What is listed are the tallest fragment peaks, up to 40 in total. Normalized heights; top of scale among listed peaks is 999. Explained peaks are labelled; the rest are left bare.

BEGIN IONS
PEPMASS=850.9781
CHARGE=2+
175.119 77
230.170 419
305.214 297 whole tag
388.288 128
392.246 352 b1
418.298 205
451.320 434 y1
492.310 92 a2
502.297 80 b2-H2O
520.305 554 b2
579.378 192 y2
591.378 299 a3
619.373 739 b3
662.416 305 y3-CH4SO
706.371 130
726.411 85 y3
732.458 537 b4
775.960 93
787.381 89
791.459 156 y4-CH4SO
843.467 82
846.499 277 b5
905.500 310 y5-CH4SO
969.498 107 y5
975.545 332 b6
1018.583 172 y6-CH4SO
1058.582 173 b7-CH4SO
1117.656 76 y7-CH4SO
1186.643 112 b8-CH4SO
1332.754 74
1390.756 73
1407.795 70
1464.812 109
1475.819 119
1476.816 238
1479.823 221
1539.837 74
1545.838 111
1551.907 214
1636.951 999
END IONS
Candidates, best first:
1. [TMTpro]-SQVINEM[Oxidation]QK[TMTpro] (confidence 0.99)
Theoretical neutral mass: 1699.9424 Da | Explained intensity: 62% | Cleavages seen: 8 of 8 | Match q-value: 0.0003 | Source protein: Autophagy protein 5 (Atg5, Q99J83) | Position in protein: 139-147 | Species: Mus musculus | Order taken from the database: none

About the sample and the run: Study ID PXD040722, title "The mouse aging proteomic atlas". The origin of the sample is Mus musculus. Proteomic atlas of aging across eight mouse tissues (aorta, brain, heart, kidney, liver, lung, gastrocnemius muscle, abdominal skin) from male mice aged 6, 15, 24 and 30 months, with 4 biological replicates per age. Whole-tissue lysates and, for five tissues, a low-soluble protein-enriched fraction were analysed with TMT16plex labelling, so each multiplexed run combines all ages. The sample: strain: C57BL/6J; genotype: wild type; mixed in run: ages 6, 15, 24 and 30 months. The peptides result from digestion with trypsin. Instrument of acquisition: Orbitrap Fusion Lumos.